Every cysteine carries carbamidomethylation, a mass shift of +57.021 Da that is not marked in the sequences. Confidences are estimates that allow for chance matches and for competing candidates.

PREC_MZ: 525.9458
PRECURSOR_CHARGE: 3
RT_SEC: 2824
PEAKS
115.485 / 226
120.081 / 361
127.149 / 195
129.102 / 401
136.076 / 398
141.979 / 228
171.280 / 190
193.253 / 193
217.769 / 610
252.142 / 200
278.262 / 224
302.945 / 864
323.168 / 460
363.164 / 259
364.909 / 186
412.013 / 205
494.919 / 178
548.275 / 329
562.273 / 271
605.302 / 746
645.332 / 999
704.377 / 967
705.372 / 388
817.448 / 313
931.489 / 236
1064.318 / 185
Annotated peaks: 548.275 [y5]; 645.332 [y6 +P]; 323.168 [y6 2+]; 605.302 [b5]; 704.377 [b6 +V]; 817.448 [b7 +L]; 931.489 [b8 +N]; 136.076 [immonium Y]
Suggested sequence: ARYVDVLNPSGTQR
P(correct): 90%
Not ruled out: nothing close
Calculated monoisotopic mass: 1574.8165 Da; Precursor error: -0.6 ppm; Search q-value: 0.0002; Taxon: Homo sapiens; Observed mass: 1574.816 Da; Stretches of unproven order: A1-D5, S10-R14

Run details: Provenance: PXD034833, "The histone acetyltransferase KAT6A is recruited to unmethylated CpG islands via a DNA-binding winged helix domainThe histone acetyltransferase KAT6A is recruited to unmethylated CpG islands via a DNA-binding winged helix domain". The sample comes from Homo sapiens. Affinity purification–mass spectrometry to identify interaction partners of the histone acetyltransferase KAT6A. FLAG-HA-tagged wild-type KAT6A, a winged helix WH1 KQ-AA DNA-binding mutant and a FLAG-HA-GFP control were stably expressed in HEK293 cells and immunoprecipitated, in biological triplicates. Conditions of this sample: strain: HEK293; material: cells; extract: FLAG immunoprecipitation. Digest: trypsin. Fragmentation by HCD; spectra measured on Q Exactive HF.